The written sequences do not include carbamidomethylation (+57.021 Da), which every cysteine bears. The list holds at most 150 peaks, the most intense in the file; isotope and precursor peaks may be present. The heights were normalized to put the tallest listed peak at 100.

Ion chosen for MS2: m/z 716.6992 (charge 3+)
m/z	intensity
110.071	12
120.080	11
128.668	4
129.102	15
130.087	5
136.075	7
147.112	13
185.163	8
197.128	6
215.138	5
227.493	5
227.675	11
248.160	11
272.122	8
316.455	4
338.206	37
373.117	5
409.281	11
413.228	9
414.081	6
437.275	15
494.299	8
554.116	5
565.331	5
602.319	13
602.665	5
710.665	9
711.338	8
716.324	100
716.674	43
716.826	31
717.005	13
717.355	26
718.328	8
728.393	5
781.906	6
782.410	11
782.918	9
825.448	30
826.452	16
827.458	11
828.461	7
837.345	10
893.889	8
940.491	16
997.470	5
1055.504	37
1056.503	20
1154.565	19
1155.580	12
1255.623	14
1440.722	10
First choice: (-18.01)-EILVGDVGQTVDDPYATFVK - 0.65
Fragment annotation: 1055.504 = y9; 338.206 = b3; 825.448 = y7; 1056.503 = y9 13C; 1154.565 = y10; 826.452 = y7 13C; 940.491 = y8; 437.275 = b4; 129.102 = y1-18; 1255.623 = y11; 147.112 = y1; 409.281 = a4; 827.458 = y7 13C2; 120.080 = Imm-F; 413.228 = y7^2+; 494.299 = b5; 272.122 = int. VGD; 828.461 = y7 13C3; 136.075 = Imm-Y; 197.128 = y3^2+; 728.393 = y6; 130.087 = y1-17; 565.331 = y5

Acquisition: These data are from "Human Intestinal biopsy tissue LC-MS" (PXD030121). Taxonomy: Homo sapiens. Sample details: material: colon biopsy tissue; clinical group: severe ulcerative colitis; treatment: none (no infliximab history). The digestion used trypsin. Fragmentation: HCD; instrument: Orbitrap Exploris 480.